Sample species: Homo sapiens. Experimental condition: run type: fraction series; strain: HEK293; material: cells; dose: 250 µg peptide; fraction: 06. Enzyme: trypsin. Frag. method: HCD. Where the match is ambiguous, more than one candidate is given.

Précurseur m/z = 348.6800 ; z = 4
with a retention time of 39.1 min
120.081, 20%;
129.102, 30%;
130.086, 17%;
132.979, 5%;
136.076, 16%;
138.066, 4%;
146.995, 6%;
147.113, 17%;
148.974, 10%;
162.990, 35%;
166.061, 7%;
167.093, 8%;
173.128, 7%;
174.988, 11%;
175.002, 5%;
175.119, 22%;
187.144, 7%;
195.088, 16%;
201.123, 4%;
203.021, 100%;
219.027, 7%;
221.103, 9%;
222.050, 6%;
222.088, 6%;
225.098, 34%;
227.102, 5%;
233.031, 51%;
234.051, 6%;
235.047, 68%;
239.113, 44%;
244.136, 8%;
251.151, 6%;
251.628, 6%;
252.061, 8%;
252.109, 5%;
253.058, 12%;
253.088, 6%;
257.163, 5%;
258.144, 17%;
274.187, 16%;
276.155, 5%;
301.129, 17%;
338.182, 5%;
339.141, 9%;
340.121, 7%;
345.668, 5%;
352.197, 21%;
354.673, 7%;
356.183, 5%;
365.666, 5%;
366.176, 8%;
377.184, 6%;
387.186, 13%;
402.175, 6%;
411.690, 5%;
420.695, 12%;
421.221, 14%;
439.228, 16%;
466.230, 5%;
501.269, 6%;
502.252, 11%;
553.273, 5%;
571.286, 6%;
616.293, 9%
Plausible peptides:
1. THLSLSHNPEQ(deam)K: 0.90
PTMs: deamidation on Q11 | Molecular formula: C59H94N18O21 | Calculated mass: 1390.6841 Da | Cleavages seen: 9 of 11 | Protein match: C-1-tetrahydrofolate synthase, cytoplasmic (MTHFD1, P11586) | Residues: 867-878 | Organism: Homo sapiens
Labelled peaks: y1-18 129.10, y1-17 130.09, y1 147.11, b2-18 221.10, b2 239.11, y4^2+ 251.63, y2-18 258.14, y2 276.16, int. HLS 338.18, int. SHN 339.14, b3 352.20, y6^2+ 377.18, y3-18 387.19, y7-18^2+ 411.69, y7^2+ 420.70, b4-18 421.22, b4 439.23, y4 502.25, y5 616.29